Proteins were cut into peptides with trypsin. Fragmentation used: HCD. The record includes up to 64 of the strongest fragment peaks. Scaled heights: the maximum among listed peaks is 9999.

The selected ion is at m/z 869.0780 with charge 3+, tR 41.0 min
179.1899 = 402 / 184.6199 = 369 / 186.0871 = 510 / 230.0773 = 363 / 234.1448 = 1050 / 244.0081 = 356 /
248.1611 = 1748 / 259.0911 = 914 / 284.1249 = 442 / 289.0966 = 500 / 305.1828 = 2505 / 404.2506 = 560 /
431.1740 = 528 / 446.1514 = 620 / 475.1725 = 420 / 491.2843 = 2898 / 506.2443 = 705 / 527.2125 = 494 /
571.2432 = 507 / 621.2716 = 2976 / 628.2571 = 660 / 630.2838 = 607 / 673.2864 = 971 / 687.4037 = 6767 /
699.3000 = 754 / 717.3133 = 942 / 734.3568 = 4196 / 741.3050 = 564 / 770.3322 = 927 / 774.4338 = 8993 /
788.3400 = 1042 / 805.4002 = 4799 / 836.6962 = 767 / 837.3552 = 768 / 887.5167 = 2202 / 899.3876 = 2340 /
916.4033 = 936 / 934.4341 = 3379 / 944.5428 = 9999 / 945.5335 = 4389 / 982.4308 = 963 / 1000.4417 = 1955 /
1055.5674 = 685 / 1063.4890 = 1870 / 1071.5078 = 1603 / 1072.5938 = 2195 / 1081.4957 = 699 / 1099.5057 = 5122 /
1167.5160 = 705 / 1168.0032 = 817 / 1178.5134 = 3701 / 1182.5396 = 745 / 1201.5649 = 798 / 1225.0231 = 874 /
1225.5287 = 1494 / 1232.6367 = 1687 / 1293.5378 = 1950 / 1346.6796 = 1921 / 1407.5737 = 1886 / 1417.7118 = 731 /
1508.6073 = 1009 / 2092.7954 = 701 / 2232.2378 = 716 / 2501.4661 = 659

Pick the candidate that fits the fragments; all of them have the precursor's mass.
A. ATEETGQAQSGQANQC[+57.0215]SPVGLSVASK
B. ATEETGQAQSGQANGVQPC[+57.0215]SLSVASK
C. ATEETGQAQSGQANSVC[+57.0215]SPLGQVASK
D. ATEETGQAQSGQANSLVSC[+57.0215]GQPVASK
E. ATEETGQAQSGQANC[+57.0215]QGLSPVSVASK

Option E. Matches (b and y ions) = 12 for A, 11 for B, 10 for C, 10 for D and 16 for E.

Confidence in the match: 99%
Annotated peaks: y2 at 234.14 | y3 at 305.18 | y4 at 404.25 | y5 at 491.28 | y7 at 687.40 | y8 at 774.43 | y9 at 887.52 | y10 at 944.54 | y11 at 1072.59 | y12 at 1232.64 | y13 at 1346.68 | y14 at 1417.71 | b4 at 431.17 | b7 at 717.31 | b8 at 788.34 | b9 at 916.40 | y11-17 at 1055.57 | b3-18 at 284.12 | b6-18 at 571.24 | b7-18 at 699.30 | b8-18 at 770.33 | b9-17 at 899.39 | int(GQ) at 186.09 | int(EE) at 259.09 | int(C[+57.0215]Q) at 289.10